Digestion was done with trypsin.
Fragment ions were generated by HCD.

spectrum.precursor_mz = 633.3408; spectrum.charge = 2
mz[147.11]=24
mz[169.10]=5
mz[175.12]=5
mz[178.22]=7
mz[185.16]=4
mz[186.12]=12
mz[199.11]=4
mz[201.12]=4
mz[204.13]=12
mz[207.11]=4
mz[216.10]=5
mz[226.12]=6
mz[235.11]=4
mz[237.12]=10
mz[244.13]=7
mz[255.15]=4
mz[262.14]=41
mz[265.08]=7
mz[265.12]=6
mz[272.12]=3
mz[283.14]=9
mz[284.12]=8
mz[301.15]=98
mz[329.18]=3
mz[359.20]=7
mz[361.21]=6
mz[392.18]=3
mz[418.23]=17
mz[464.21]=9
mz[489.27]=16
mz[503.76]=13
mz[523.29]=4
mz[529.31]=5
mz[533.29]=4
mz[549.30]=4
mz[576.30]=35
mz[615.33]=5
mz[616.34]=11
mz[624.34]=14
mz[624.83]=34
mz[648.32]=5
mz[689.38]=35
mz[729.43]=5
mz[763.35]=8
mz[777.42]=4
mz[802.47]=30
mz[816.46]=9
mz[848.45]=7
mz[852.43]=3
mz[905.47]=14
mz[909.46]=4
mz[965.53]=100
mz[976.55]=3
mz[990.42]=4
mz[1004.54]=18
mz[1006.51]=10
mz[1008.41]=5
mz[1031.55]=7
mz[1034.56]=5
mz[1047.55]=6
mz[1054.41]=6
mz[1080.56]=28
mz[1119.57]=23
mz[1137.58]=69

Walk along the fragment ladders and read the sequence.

Precursor (2+) at m/z 633.3408: neutral mass 1264.667 Da.

For the y series, read from the C-terminus and start from water plus a proton (19.018):
y1 147.11: +128.09 = K
y2 262.14: +115.03 = D
y3 361.21: +99.07 = V
y4 418.23: +57.02 = G
y5 489.27: +71.04 = A
y6 576.30: +87.03 = S
y7 689.38: +113.08 = L/I
y8 802.47: +113.09 = L/I
y9 965.53: +163.06 = Y
y10 1080.56: +115.03 = maybe D
y11 1137.58: +57.02 = G
Delta mass, final y ion to intact peptide (MH+): 128.09 = K

b series, read from the N-terminus, beginning at a proton (1.007):
b2 186.12: +185.11 = a gap that could be G + K
b3 301.15: +115.03 = maybe D
b4 464.21: +163.06 = Y
b 777.42: +313.21 = a gap of unknown composition
b 848.45: +71.03 = A
b 905.47: +57.02 = G
b 1004.54: +99.07 = V
b 1119.57: +115.03 = D
Gap from the last b ion to MH+ - H2O: 128.09 = K

The steps fix KG{115.03}YLLSAGVDK, where a mass stands for residues that they leave open. Mass does not tell L from I, so L stands for either.

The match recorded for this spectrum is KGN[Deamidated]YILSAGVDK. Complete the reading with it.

The gap of 115.03 is N[Deamidated], calculated 115.027.
Whole peptide: calculated 1264.666 Da, measured 1264.667.

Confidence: high
Labelled peaks: y1 = 147.11; y2 = 262.14; y3 = 361.21; y4 = 418.23; y5 = 489.27; y6 = 576.30; y7 = 689.38; y8 = 802.47; y9 = 965.53; y10 = 1080.56; y11 = 1137.58; b2 = 186.12; b3 = 301.15; b4 = 464.21; b7 = 777.42; b8 = 848.45; b9 = 905.47; b10 = 1004.54; b11 = 1119.57; y2-H2O = 244.13; b2-NH3 = 169.10; b3-H2O = 283.14; b3-NH3 = 284.12; a10 = 976.55; precursor-H2O++ = 624.34; precursor-NH3++ = 624.83; LS internal = 201.12; SAG internal = 216.10; GVD internal = 272.12; LSAG internal = 329.18; N[Deamidated]YI internal = 392.18